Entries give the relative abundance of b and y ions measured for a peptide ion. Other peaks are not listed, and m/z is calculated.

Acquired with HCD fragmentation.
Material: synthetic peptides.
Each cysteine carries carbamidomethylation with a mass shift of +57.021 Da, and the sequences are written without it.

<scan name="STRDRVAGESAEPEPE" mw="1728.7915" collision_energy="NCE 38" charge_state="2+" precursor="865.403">
<mass>148.060 189.087 245.113 345.188 374.156 422.225 460.215 471.209 486.746 530.263 565.781 616.316 630.302 678.829 715.385 743.350 786.422 791.876 821.887 972.486 1130.555 1259.597 1270.591 1385.618 1485.693</mass>
<rel_int>4 1 100 3 1 1 13 7 10 6 7 28 43 11 1 31 1 4 1 1 2 4 5 1 2</rel_int>
<assignment>"y1" "b2" "y2" "b3" "y3" "b8(2+)" "b4" "y4" "b9(2+)" "b10(2+)" "b11(2+)" "b5" "b12(2+)" "b13(2+)" "b6" "b14(2+)" "b7" "b15(2+)" "y15(2+)" "b9" "b11" "b12" "y12" "y13" "b14"</assignment>
</scan>

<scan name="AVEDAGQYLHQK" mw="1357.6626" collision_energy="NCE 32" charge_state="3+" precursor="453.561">
<mass>147.113 171.113 206.619 263.161 275.171 300.155 344.692 408.722 412.230 415.182 437.233 472.751 486.219 525.314 530.265 594.786 644.320 688.378 816.436 873.458 944.495 1059.522 1188.564</mass>
<rel_int>22 73 1 1 44 2 3 4 100 2 37 41 2 51 30 30 5 94 15 64 31 14 1</rel_int>
<assignment>"y1" "b2" "y3(2+)" "y4(2+)" "y2" "b3" "y5(2+)" "y6(2+)" "y3" "b4" "y7(2+)" "y8(2+)" "b5" "y4" "y9(2+)" "y10(2+)" "y11(2+)" "y5" "y6" "y7" "y8" "y9" "y10"</assignment>
</scan>

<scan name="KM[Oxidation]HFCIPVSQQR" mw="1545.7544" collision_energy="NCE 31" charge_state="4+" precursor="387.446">
<mass>175.119 259.638 280.636 303.178 360.651 417.193 431.236 465.720 515.254 518.268 560.265 617.337 720.296 833.380</mass>
<rel_int>39 2 2 39 48 53 32 14 3 100 3 3 18 12</rel_int>
<assignment>"y1" "y4(2+)" "b4(2+)" "y2" "b5(2+)" "b6(2+)" "y3" "b7(2+)" "b8(2+)" "y4" "b4" "y5" "b5" "b6"</assignment>
</scan>

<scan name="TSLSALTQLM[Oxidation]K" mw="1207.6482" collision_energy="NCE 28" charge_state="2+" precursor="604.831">
<mass>147.113 189.087 294.148 302.171 375.215 389.203 407.232 410.733 454.250 460.240 510.792 535.291 554.308 573.324 636.339 674.372 749.423 820.460 907.492 1020.576 1062.550 1107.608</mass>
<rel_int>13 39 15 10 1 13 13 2 5 8 15 16 2 9 61 2 56 51 100 27 2 4</rel_int>
<assignment>"y1" "b2" "y2" "b3" "y6(2+)" "b4" "y3" "y7(2+)" "y8(2+)" "b5" "y9(2+)" "y4" "y10(2+)" "b6" "y5" "b7" "y6" "y7" "y8" "y9" "b10" "y10"</assignment>
</scan>

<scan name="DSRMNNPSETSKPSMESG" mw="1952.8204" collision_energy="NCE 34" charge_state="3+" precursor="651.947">
<mass>163.071 203.066 292.114 302.629 359.167 359.650 408.177 423.154 451.693 604.251 607.239 618.774 674.302 718.294 735.334 766.344 815.346 822.366 896.385 902.378 923.414 1031.421 1052.456 1132.469 1139.489 1219.501 1236.541 1347.596</mass>
<rel_int>76 2 4 1 7 15 5 3 8 26 32 2 3 100 8 2 2 10 2 7 13 9 9 4 4 5 5 2</rel_int>
<assignment>"y2" "b2" "y3" "b5(2+)" "b3" "b6(2+)" "b7(2+)" "y4" "b8(2+)" "b5" "y6" "y12(2+)" "b12(2+)" "b6" "y7" "b14(2+)" "b7" "y8" "b16(2+)" "b8" "y9" "b9" "y10" "b10" "y11" "b11" "y12" "b12"</assignment>
</scan>

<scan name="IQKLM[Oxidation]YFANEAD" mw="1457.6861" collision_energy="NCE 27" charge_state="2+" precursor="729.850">
<mass>134.045 205.082 242.150 334.124 370.245 397.217 448.167 470.752 483.329 506.270 519.205 563.292 627.813 630.364 663.332 666.273 673.308 793.428 829.336 940.496 976.372 1011.533 1089.456 1125.576 1217.551 1254.619 1345.609</mass>
<rel_int>31 52 80 16 15 4 17 5 21 9 15 33 100 41 28 13 8 28 12 25 3 32 4 24 30 17 3</rel_int>
<assignment>"y1" "y2" "b2" "y3" "b3" "b6(2+)" "y4" "b7(2+)" "b4" "b8(2+)" "y5" "b9(2+)" "b10(2+)" "b5" "b11(2+)" "y6" "y11(2+)" "b6" "y7" "b7" "y8" "b8" "y9" "b9" "y10" "b10" "y11"</assignment>
</scan>

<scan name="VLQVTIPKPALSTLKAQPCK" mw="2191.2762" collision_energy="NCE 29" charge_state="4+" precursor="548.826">
<mass>147.113 213.160 307.143 341.218 366.197 404.196 422.739 438.580 473.263 513.629 516.779 532.255 551.324 573.321 585.006 603.292 608.840 618.029 657.366 660.715 698.410 721.413 731.387 769.940 826.482 844.471 877.006 926.540 945.519 1032.551 1313.725</mass>
<rel_int>11 37 3 17 4 24 3 9 4 19 5 2 5 2 11 14 4 43 64 63 26 4 12 100 12 6 32 16 3 5 8</rel_int>
<assignment>"y1" "b2" "y2" "b3" "y6(2+)" "y3" "y7(2+)" "y12(3+)" "y8(2+)" "y14(3+)" "y9(2+)" "y4" "y15(3+)" "y10(2+)" "y16(3+)" "y5" "y11(2+)" "y17(3+)" "y12(2+)" "y18(3+)" "y19(3+)" "y13(2+)" "y6" "y14(2+)" "y15(2+)" "y7" "y16(2+)" "y17(2+)" "y8" "y9" "y12"</assignment>
</scan>

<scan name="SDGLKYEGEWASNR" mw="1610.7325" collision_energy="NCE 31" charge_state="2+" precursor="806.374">
<mass>175.119 203.066 260.088 289.162 373.172 376.194 447.231 501.267 620.291 633.310 664.330 676.833 705.344 762.353 762.857 793.373 819.374 850.394 948.417 979.437 1111.480 1165.516 1236.553 1239.575</mass>
<rel_int>6 6 46 3 15 7 10 3 33 20 14 5 25 6 4 8 50 1 55 3 100 2 1 26</rel_int>
<assignment>"y1" "b2" "b3" "y2" "b4" "y3" "y4" "b5" "y10(2+)" "y5" "b6" "y11(2+)" "y12(2+)" "y6" "y13(2+)" "b7" "y7" "b8" "y8" "b9" "y9" "b10" "b11" "y10"</assignment>
</scan>

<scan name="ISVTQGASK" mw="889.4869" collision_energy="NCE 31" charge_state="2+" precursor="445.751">
<mass>147.113 201.123 234.145 305.182 362.203 490.262 591.310 690.378 777.410</mass>
<rel_int>12 30 12 7 23 13 59 54 100</rel_int>
<assignment>"y1" "b2" "y2" "y3" "y4" "y5" "y6" "y7" "y8"</assignment>
</scan>